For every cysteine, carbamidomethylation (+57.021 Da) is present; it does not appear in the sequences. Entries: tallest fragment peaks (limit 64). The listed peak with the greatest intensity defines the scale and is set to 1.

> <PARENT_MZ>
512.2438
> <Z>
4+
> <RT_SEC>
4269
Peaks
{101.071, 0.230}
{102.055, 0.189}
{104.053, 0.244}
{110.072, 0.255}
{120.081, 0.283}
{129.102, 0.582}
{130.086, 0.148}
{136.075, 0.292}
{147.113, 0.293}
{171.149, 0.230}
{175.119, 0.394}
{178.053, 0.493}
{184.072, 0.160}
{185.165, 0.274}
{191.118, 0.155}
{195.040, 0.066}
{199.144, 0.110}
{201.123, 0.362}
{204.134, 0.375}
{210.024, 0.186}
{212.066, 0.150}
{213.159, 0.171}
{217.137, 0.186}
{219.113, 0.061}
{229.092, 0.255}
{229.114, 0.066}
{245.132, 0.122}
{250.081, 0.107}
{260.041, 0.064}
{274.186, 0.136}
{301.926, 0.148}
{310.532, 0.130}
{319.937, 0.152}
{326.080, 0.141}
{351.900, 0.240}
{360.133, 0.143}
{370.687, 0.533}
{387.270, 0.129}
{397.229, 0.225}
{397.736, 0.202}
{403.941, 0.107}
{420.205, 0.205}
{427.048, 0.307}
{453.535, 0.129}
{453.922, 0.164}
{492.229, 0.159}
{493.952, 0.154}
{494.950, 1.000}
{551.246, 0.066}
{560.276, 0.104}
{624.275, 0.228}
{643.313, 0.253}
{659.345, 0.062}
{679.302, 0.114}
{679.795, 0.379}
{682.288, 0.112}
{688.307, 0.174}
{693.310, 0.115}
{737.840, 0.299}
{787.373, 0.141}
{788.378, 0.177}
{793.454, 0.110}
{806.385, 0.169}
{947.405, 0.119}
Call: NNMIVVQGDKHQMMSEGK
Probability correct: 0.99
Mods: none
Matched intensity: 36%
Cleavages seen: 12 of 17
Taxon: Mus musculus
Stretches of unproven order: G8-K10, H11-Q12, S15-E16
Peak identities: 129.10 y1-H2O, 679.80 y12-NH3²⁺, 204.13 y2, 737.84 y13²⁺, 147.11 y1, 110.07 Imm-H, 229.09 b2, 104.05 Imm-M, 101.07 Imm-Q, 624.28 y11²⁺, 420.21 y4, 102.06 Imm-E, 688.31 y12²⁺, 492.23 y13³⁺, 212.07 b2-NH3, 130.09 y1-NH3, 360.13 b3, 787.37 y14²⁺, 947.41 y8, 679.30 y12-H2O²⁺, 682.29 y6, 551.25 y5

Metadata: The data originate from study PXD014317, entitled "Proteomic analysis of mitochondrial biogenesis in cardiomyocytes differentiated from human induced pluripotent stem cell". Species listed for the study: Homo sapiens and Mus musculus. Sample details: material: heart; time: neonatal (postnatal day 1); extract: mitochondria-enriched protein extract. The enzyme used for digestion was trypsin. The experiment used Q Exactive as its mass spectrometer.